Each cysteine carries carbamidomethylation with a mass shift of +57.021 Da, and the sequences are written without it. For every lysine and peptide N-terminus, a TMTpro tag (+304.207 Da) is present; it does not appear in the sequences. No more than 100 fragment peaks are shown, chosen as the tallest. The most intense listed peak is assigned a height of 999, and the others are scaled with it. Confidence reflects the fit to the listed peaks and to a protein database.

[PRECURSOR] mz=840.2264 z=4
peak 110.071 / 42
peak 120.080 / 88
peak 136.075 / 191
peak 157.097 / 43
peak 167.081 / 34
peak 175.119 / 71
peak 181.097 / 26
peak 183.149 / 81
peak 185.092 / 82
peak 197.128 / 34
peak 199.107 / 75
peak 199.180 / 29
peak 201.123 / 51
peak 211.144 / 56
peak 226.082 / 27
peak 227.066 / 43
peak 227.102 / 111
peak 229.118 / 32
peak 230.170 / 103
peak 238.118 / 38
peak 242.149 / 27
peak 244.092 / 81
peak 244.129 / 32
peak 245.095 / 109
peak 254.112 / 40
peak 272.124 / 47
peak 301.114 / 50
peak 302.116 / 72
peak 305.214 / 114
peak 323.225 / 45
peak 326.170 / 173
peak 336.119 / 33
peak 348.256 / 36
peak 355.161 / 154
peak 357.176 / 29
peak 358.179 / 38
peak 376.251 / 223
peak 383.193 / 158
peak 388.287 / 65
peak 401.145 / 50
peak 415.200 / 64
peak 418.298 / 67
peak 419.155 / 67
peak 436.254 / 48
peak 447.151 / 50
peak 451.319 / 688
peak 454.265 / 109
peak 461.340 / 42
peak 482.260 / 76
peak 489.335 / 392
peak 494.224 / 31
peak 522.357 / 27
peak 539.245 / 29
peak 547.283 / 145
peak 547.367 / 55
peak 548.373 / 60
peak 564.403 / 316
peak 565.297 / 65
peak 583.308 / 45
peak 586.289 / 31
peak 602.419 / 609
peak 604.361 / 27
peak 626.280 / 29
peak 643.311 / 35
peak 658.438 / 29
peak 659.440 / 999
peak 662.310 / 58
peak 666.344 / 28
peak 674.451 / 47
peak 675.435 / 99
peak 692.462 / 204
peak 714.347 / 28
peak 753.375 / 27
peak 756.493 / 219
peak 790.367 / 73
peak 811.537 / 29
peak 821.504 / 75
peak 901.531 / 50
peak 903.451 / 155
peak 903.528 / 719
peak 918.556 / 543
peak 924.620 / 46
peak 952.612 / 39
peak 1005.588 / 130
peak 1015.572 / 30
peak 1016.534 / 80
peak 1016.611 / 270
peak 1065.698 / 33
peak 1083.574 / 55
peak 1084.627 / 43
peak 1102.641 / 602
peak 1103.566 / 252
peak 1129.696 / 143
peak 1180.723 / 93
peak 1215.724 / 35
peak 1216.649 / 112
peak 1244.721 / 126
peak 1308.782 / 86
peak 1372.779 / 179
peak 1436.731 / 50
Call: AILGPM[Oxidation]LLDQPLDGVTTSLPSPEQLK
Assignment confidence: 0.99
Elemental formula: C138[13C]14H255N31[15N]4O46S
Monoisotopic mass: 3356.8762 Da
Mass error: +0.1 ppm
Bond coverage: 18 of 25
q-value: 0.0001
Taxon: Mus musculus
Precursor neutral mass: 3356.876 Da
Marked peaks: 157.097: int(GV); 167.081: int(PS-H2O); 183.149: int(PL-CO); 185.092: int(PS); 199.107: int(PE-CO); 201.123: int(VT); 211.144: int(PL); 227.102: int(PE); 229.118: int(LD); 242.149: int(QL); 244.092: int(DQ); 245.095: int(PM[Oxidation]); 272.124: int(DGV); 302.116: int(GPM[Oxidation]); 305.214: tag ion; 326.170: int(PLD); 348.256: a1; 355.161: int(PEQ); 357.176: int(LDQ); 358.179: int(PM[Oxidation]L); 376.251: b1; 383.193: int(PLDG); 415.200: int(LGPM[Oxidation]); 451.319: y1; 461.340: a2; 482.260: int(PLDGV); 489.335: b2; 539.245: int(PSPEQ); 564.403: y2; 583.308: int(PLDGVT); 586.289: int(PM[Oxidation]LLD); 602.419: b3; 659.440: b4; 674.451: y3-H2O; 675.435: y3-NH3; 692.462: y3; 714.347: int(PM[Oxidation]LLDQ); 756.493: b5; 821.504: y4; 901.531: y5-NH3; 903.528: b6; 918.556: y5; 952.612: b7-CH4SO; 1005.588: y6; 1016.611: b7; 1065.698: b8-CH4SO; 1084.627: y7-H2O; 1102.641: y7; 1129.696: b8; 1180.723: b9-CH4SO; 1215.724: y8; 1244.721: b9; 1308.782: b10-CH4SO; 1372.779: b10

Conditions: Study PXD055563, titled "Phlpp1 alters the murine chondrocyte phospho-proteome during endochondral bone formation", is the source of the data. The sample derives from Mus musculus. Sample details: material: chondrocytes; extract: total protein (unenriched); fraction: 10. The digesting enzyme was trypsin. These spectra were measured on Orbitrap Fusion Lumos.